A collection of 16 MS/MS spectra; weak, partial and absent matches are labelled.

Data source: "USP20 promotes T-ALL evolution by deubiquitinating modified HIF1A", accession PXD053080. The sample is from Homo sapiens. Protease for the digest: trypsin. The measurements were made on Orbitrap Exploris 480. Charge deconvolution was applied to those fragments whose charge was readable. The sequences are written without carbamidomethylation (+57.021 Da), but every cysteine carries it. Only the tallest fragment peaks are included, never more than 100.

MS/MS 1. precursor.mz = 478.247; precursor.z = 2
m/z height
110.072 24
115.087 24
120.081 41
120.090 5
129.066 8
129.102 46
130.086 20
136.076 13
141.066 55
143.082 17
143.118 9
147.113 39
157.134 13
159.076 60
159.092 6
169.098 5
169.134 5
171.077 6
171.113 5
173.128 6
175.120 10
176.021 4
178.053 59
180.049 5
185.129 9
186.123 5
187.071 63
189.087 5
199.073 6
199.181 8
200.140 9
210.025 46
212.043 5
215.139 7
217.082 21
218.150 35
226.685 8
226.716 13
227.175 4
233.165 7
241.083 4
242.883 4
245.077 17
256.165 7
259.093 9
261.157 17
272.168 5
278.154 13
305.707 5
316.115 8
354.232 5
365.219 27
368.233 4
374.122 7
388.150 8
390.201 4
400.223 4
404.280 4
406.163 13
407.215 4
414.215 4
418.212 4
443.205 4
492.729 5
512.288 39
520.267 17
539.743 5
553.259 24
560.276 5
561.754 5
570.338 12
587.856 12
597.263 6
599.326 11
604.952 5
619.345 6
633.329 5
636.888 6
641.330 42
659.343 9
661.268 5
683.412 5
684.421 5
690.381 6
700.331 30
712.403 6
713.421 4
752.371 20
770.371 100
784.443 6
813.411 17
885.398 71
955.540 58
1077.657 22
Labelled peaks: 147.113 (y1 +K); 261.157 (y2 +N); 390.201 (y3 +E); 553.259 (y4 +Y); 700.331 (y5 +F); 813.411 (y6 +L); 407.215 (y6++); 143.082 (b2 +AA); 256.165 (b3 +L); 129.102 (y1-H2O); 130.086 (y1-NH3); 115.087 (a2); 120.081 (immonium F); 136.076 (immonium Y)
Best hit: AALFYENK - confident, 99%
Formula: C45H66N10O13; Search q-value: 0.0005; Protein: Eukaryotic translation initiation factor 5B (EIF5B, O60841)

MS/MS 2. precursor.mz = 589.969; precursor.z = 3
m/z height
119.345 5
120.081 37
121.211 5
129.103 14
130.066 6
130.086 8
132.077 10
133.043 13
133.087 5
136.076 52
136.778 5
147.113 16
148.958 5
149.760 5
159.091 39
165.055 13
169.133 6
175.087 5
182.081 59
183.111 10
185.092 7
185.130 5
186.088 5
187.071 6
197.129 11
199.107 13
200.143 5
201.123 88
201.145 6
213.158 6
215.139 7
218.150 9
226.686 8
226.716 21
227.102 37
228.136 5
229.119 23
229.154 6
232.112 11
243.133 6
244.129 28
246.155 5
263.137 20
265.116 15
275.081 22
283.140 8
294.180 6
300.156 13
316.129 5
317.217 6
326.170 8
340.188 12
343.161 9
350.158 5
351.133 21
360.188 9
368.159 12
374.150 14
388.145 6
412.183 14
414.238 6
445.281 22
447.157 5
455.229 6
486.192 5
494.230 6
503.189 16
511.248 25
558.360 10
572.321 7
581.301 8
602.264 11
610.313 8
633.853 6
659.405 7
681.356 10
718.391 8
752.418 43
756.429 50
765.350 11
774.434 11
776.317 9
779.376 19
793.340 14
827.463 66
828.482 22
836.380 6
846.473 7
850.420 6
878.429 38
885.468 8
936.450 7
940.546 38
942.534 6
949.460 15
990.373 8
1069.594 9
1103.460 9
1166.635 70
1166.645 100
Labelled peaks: 147.113 (y1 +K); 218.150 (y2 +A); 317.217 (y3 +V); 445.281 (y5 +GA); 558.360 (y6 +L); 659.405 (y7 +T); 756.429 (y8 +D[-18.0106]); 827.463 (y9 +A); 414.238 (y9++); 940.546 (y10 +I); 1069.594 (y11 +E); 1166.645 (y12 +P); 229.119 (b2 +DL); 343.161 (b3 +N); 503.189 (b4 +C); 602.264 (b5 +V); 129.103 (y1-H2O); 130.086 (y1-NH3); 201.123 (a2); 228.136 (int(GAV)); 326.170 (int(VPE)); 340.188 (int(PEI)); 374.150 (int(NCV)); 133.043 (immonium C(cam))
Best hit: DLNCVPEIAD[-18.0106]TLGAVAK - likely, 80% or DLNCVPEIADT[-18.0106]LGAVAK - unlikely, 10%
The fragments leave the site open.
Protein: Protein arginine N-methyltransferase 5 (PRMT5, O14744)

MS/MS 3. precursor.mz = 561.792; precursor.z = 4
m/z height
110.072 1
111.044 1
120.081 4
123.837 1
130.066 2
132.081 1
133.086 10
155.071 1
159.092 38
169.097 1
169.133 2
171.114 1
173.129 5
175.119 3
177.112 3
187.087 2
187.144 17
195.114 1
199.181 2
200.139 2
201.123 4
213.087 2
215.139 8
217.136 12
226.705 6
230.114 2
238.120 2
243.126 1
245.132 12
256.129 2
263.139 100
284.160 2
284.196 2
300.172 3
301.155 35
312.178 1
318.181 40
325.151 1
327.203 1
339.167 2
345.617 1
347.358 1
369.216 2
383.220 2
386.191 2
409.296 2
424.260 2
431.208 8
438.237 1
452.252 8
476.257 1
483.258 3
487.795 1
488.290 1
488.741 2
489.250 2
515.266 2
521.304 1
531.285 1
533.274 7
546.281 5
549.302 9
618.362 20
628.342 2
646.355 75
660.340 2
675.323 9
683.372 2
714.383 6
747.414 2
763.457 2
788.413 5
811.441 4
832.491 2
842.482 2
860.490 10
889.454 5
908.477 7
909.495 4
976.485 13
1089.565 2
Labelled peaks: 175.119 (y1 +R); 312.178 (y2 +H); 383.220 (y3 +A); 546.281 (y4 +Y); 675.323 (y5 +E); 788.413 (y6 +L); 889.454 (y7 +T); 976.485 (y8 +S); 488.741 (y8++); 1089.565 (y9 +L); 660.340 (y11++ +ET); 201.123 (b2 +IS); 369.216 (b4 +PA); 683.372 (b7 +SLN); 386.191 (y6-NH3++); 438.237 (b5-H2O); 908.477 (b9-NH3); 173.129 (a2); 110.072 (immonium H)
Best hit: ISPASLNLEETLSTLEYAHR - probable, 90%
Formula: C98H158N26O34; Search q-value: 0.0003; Protein: Kinesin-like protein KIF11 (KIF11, P52732)

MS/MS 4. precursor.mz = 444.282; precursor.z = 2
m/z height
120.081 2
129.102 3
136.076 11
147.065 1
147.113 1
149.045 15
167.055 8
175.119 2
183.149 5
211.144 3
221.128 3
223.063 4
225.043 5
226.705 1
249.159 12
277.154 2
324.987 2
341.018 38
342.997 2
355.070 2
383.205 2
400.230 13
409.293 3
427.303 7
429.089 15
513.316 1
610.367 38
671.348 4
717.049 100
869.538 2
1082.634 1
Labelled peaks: 147.113 (y1 +K); 129.102 (y1-H2O)
Best hit: QLLLTATK - unlikely, 25%

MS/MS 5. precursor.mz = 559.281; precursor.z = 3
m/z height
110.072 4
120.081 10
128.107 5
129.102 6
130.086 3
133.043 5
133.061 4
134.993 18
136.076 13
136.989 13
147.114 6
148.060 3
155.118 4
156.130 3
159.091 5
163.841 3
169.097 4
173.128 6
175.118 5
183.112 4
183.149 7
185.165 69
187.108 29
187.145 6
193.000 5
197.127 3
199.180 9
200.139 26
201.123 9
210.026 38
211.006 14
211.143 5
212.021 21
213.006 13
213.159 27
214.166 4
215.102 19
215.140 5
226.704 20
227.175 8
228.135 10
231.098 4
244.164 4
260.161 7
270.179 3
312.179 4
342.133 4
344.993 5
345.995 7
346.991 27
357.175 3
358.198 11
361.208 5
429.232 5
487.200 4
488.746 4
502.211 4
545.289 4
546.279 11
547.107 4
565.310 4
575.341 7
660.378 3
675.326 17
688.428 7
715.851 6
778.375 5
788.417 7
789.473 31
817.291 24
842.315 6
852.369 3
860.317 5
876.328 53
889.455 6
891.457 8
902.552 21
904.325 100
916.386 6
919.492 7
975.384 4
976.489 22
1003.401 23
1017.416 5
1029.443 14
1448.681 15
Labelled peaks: 175.118 (y1 +R); 312.179 (y2 +H); 546.279 (y4 +YA); 675.326 (y5 +E); 788.417 (y6 +L); 889.455 (y7 +T); 976.489 (y8 +S); 488.746 (y8++); 545.289 (y9++ +L); 228.135 (b2 +NL); 357.175 (b3 +E); 715.851 (y12-H2O++); 200.139 (a2); 110.072 (immonium H); 136.076 (immonium Y)
Best hit: NLEETLSTLEYAHR - confident, 99%
Formula: C72H114N20O26; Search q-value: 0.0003; Protein: Kinesin-like protein KIF11 (KIF11, P52732)

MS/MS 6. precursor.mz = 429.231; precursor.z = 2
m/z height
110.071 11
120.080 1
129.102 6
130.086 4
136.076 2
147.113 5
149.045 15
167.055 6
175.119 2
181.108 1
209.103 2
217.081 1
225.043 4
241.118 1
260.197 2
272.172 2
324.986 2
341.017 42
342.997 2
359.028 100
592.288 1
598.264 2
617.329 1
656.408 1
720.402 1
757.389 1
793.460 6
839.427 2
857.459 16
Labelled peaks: 147.113 (y1 +K); 260.197 (y2 +I); 720.402 (y6); 209.103 (b2 +HA); 598.264 (b5 +IM[+15.9949]E); 129.102 (y1-H2O); 130.086 (y1-NH3); 181.108 (a2); 857.459 (prec); 110.071 (immonium H)
Best hit: HAIM[+15.9949]EIK - likely, 80%

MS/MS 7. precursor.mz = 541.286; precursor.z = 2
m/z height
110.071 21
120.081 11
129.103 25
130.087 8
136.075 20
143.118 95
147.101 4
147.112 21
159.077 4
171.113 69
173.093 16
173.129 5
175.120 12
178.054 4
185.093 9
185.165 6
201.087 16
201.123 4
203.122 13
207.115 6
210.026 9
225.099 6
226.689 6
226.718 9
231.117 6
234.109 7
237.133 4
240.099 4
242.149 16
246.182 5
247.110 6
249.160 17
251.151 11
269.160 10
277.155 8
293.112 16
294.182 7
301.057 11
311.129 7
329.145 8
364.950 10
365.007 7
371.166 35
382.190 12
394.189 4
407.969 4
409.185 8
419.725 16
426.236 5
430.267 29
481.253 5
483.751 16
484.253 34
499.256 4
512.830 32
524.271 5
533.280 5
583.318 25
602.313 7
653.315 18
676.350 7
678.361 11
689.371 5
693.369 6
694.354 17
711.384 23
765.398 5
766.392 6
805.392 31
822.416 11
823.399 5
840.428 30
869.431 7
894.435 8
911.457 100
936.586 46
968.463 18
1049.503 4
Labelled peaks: 234.109 (y2 +SQ); 371.166 (y3 +H); 484.253 (y4 +L); 583.318 (y5 +V); 711.384 (y6 +Q); 840.428 (y7 +E); 911.457 (y8 +A); 171.113 (b2 +AV); 242.149 (b3 +A); 499.256 (b5 +EQ); 693.369 (y6-H2O); 694.354 (y6-NH3); 822.416 (y7-H2O); 823.399 (y7-NH3); 894.435 (y8-NH3); 143.118 (a2); 173.093 (int(AE-CO)); 201.087 (int(AE)); 225.099 (int(HS)); 251.151 (int(LH)); 329.145 (int(AEQ)); 110.071 (immonium H)
Best hit: AVAEQVLHSQ - confident, 99%
Formula: C46H76N14O16; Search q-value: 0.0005; Protein: OTU domain-containing protein 4 (OTUD4, Q01804)

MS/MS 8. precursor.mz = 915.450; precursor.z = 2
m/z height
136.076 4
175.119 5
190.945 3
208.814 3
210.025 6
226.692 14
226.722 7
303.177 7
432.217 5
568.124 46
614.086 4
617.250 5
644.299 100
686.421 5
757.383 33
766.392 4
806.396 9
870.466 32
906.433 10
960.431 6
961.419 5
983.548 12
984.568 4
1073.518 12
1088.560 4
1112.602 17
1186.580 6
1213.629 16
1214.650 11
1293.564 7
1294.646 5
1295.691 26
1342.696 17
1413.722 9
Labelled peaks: 175.119 (y1 +R); 303.177 (y3 +AG); 432.217 (y4 +E); 644.299 (y6 +PD); 757.383 (y7 +I); 870.466 (y8 +L); 983.548 (y9 +L); 1112.602 (y10 +E); 1213.629 (y11 +T); 1342.696 (y12 +E); 1413.722 (y13 +A); 617.250 (b7); 960.431 (b10 +TEL); 1073.518 (b11 +L); 1186.580 (b12 +I); 806.396 (y15-NH3++); 906.433 (prec-H2O++)
Best hit: GGSSQAETELLIPDEAGR - confident, 99%
Formula: C75H124N22O31; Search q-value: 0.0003; Protein: Ubiquitin carboxyl-terminal hydrolase 20 (USP20, Q9Y2K6)

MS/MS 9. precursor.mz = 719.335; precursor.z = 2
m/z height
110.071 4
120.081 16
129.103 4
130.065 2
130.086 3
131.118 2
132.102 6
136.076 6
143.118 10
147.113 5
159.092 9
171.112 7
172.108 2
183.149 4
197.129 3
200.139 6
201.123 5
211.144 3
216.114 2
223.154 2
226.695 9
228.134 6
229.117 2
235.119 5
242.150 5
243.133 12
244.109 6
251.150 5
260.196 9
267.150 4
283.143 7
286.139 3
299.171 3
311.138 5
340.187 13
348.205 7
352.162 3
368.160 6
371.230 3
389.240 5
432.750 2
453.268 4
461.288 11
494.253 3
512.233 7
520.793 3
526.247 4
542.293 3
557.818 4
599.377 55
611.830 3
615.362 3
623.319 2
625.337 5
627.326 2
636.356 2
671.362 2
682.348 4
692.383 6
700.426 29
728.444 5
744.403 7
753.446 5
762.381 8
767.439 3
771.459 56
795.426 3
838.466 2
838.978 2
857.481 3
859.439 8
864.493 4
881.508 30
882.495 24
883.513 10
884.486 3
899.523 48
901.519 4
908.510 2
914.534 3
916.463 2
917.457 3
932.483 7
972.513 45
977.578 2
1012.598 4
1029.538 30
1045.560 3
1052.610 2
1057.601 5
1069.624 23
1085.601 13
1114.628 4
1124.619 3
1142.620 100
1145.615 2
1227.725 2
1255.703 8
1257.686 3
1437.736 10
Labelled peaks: none
Best hit: unassigned

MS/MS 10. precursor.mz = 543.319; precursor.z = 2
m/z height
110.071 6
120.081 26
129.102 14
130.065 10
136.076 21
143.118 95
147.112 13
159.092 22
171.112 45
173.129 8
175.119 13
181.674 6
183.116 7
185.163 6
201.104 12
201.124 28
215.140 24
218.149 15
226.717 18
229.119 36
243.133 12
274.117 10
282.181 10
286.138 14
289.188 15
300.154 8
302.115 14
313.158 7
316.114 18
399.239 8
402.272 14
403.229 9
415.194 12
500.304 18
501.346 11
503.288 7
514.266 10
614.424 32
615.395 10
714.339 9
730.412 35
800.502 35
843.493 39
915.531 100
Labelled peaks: 147.112 (y1 +K); 218.149 (y2 +A); 289.188 (y3 +A); 402.272 (y4 +L); 501.346 (y5 +V); 614.424 (y6 +L); 800.502 (y7 +W); 915.531 (y8 +D); 171.112 (b2 +AV); 286.138 (b3 +D); 129.102 (y1-H2O); 201.124 (y2-NH3); 143.118 (a2); 274.117 (int(DW-CO)); 302.115 (int(DW)); 399.239 (int(WLV)); 415.194 (int(DWL)); 514.266 (int(VDWL)); 159.092 (immonium W)
Best hit: AVDWLVLAAK - confident, 99%
Formula: C52H84N12O13; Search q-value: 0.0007; Protein: Wolframin (WFS1, O76024)

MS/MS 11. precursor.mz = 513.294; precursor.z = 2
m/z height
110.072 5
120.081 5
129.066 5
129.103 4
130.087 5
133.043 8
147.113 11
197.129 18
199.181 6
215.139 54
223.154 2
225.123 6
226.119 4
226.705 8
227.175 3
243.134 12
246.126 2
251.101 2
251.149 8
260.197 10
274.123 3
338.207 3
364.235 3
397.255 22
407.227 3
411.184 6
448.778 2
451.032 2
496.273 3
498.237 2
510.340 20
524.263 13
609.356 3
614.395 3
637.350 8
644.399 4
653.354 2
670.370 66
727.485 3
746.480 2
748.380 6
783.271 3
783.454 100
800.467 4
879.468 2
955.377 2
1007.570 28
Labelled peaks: 147.113 (y1 +K); 260.197 (y2 +L); 397.255 (y3 +H); 510.340 (y4 +I); 670.370 (y5 +C); 783.454 (y6 +L); 243.134 (b2 +EI); 879.468 (b7); 129.103 (y1-H2O); 130.087 (y1-NH3); 225.123 (b2-H2O); 338.207 (b3-H2O); 498.237 (b4-H2O); 748.380 (b6-H2O); 215.139 (a2); 199.181 (int(IL-CO)); 223.154 (int(IH-CO)); 227.175 (int(IL)); 246.126 (int(LC-CO)); 251.149 (int(IH)); 274.123 (int(LC)); 364.235 (int(IHL)); 524.263 (int(LCIH)); 110.072 (immonium H); 133.043 (immonium C(cam))
Best hit: EILCIHLK - confident, 99%
Formula: C46H80N12O12S; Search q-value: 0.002

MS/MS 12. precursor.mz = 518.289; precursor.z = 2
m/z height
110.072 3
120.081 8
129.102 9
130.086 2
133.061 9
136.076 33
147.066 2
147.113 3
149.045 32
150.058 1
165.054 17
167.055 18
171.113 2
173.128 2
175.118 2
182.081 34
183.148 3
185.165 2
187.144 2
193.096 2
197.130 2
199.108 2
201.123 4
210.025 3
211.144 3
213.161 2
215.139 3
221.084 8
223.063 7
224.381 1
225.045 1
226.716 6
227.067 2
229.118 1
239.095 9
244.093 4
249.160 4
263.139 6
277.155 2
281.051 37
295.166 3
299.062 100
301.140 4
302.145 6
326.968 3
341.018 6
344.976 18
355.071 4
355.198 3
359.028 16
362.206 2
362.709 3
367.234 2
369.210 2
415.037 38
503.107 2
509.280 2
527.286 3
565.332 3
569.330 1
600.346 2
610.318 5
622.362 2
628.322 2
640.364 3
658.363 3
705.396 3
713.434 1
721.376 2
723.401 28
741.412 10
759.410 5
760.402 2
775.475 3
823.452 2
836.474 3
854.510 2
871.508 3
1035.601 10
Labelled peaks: 182.081 (y1 +Y); 295.166 (y2 +L); 211.144 (b2 +LP); 367.234 (b4 +VG); 569.330 (b6 +TT); 640.364 (b7 +A); 741.412 (b8 +T); 277.155 (y2-H2O); 622.362 (b7-H2O); 723.401 (b8-H2O); 183.148 (a2); 509.280 (prec-H2O++); 355.198 (int(PVGT)); 527.286 (int(PVGTTA)); 136.076 (immonium Y)
Best hit: LPVGTTATLY - confident, 99%
Formula: C48H78N10O15; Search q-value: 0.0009; Protein: Very-long-chain enoyl-CoA reductase (TECR, Q9NZ01)

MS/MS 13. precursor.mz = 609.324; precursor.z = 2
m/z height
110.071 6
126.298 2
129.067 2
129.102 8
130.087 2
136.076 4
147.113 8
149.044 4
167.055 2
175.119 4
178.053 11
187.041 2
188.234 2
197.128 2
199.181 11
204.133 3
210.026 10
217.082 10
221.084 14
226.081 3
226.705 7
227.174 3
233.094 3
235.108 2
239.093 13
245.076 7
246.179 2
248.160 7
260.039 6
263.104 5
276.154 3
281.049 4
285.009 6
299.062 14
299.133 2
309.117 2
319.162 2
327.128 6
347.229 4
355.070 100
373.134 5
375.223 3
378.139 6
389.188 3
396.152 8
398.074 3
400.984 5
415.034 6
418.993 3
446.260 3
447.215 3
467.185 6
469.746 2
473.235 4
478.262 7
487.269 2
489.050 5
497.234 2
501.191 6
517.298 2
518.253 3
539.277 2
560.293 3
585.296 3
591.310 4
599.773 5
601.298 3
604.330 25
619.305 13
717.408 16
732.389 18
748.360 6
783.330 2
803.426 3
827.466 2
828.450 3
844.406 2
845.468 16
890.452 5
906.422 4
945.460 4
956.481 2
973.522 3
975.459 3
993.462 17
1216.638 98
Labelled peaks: 147.113 (y1 +K); 246.179 (y2 +V); 375.223 (y3 +E); 446.260 (y4 +A); 732.389 (y7 +SAQ); 845.468 (y8 +L); 129.102 (y1-H2O); 130.087 (y1-NH3); 827.466 (y8-H2O); 828.450 (y8-NH3)
Best hit: KDELSAQAEVK - likely, 80%

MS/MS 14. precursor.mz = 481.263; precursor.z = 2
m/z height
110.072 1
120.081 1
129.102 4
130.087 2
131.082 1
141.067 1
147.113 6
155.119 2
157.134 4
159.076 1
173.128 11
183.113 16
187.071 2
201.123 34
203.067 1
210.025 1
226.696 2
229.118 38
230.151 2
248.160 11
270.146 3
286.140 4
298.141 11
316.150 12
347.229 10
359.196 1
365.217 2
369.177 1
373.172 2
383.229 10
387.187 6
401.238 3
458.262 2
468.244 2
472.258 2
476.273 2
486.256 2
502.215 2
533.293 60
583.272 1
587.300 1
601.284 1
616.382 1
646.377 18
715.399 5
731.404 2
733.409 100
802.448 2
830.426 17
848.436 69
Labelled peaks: 147.113 (y1 +K); 248.160 (y2 +T); 347.229 (y3 +V); 476.273 (y4 +E); 533.293 (y5 +G); 646.377 (y6 +I); 733.409 (y7 +S); 848.436 (y8 +D); 229.118 (b2 +LD); 316.150 (b3 +S); 486.256 (b5 +IG); 129.102 (y1-H2O); 130.087 (y1-NH3); 230.151 (y2-H2O); 458.262 (y4-H2O); 715.399 (y7-H2O); 830.426 (y8-H2O); 298.141 (b3-H2O); 468.244 (b5-H2O); 201.123 (a2); 472.258 (prec-H2O++); 159.076 (int(GE-CO)); 187.071 (int(GE)); 203.067 (int(DS)); 286.140 (int(GEV)); 373.172 (int(DSIG)); 387.187 (int(SIGE))
Best hit: LDSIGEVTK - confident, 99%
Formula: C41H72N10O16; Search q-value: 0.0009; Protein: Ubiquitin carboxyl-terminal hydrolase 20 (USP20, Q9Y2K6)

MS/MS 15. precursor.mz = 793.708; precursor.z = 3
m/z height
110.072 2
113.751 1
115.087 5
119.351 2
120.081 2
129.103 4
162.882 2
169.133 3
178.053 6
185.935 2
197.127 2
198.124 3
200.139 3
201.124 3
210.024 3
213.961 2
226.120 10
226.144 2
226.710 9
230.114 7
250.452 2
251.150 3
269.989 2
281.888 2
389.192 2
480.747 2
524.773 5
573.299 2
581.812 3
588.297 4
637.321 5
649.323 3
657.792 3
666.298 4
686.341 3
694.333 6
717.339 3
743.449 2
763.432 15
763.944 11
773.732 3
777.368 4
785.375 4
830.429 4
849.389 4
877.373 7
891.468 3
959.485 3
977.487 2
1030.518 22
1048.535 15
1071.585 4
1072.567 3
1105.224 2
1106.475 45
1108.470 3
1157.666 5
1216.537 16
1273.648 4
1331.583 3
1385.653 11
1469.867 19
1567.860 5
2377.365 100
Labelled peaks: 230.114 (y2 +PN); 849.389 (y7); 1106.475 (y9 +PC); 1331.583 (y11 +PQ); 666.298 (y11++); 251.150 (b2 +LH); 649.323 (b5 +NFH); 777.368 (b6 +Q); 389.192 (b6++); 977.487 (b8 +LS); 1048.535 (b9 +A); 524.773 (b9++); 573.299 (b10++ +P); 1273.648 (b11 +Q); 637.321 (b11++); 1216.537 (y10-H2O); 657.792 (y11-NH3++); 959.485 (b8-H2O); 480.747 (b8-NH3++); 1030.518 (b9-H2O); 110.072 (immonium H); 120.081 (immonium F)
Best hit: LHNFHQLSAPQPCFTFSHPN - probable, 90%
Formula: C108H151N31O29S; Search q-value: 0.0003; Protein: Protein arginine N-methyltransferase 5 (PRMT5, O14744)

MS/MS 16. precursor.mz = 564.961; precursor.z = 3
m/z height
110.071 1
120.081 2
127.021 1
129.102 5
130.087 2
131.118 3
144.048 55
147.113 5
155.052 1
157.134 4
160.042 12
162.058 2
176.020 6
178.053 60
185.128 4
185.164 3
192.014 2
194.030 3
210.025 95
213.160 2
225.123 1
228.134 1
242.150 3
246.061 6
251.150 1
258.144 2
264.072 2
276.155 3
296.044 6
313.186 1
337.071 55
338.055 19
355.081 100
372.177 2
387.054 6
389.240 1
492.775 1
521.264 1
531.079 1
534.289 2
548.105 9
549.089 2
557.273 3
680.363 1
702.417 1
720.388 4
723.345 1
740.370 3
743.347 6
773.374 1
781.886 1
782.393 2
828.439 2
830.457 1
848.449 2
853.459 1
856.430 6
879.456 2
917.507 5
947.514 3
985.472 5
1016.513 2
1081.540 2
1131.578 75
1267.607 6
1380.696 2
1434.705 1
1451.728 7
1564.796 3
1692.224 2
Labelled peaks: 147.113 (y1 +K); 740.370 (y6); 853.459 (y7 +I); 1081.540 (y9 +NN); 1267.607 (y11 +AD); 1380.696 (y12 +I); 1451.728 (y13 +A); 242.150 (b2 +LQ); 313.186 (b3 +A); 129.102 (y1-H2O); 130.087 (y1-NH3); 723.345 (y6-NH3); 1434.705 (y13-NH3); 781.886 (y14-NH3++); 225.123 (b2-NH3); 110.071 (immonium H); 782.393 (y14-NH3++ isotope)
Best hit: LQAIADNNIQDHNVK - probable, 90%
Formula: C71H117N23O25; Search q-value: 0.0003